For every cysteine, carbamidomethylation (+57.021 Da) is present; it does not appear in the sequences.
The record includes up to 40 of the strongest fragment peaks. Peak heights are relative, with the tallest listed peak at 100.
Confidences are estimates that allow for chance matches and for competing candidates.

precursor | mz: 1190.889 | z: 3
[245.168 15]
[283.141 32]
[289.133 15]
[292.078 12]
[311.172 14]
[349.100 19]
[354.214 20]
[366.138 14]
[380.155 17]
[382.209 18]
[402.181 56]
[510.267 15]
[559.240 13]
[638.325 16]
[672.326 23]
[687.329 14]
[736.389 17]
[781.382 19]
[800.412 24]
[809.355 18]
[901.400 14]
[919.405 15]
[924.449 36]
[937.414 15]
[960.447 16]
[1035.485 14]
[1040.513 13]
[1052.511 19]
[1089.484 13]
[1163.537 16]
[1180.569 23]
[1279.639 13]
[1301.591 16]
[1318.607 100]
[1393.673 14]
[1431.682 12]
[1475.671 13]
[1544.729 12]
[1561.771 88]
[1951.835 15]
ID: unknown
Precursor neutral mass: 3569.645 Da

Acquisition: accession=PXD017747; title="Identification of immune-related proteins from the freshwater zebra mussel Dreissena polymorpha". Derived from Dreissena polymorpha. Enzyme used for proteolysis: trypsin. Measured on Q Exactive HF.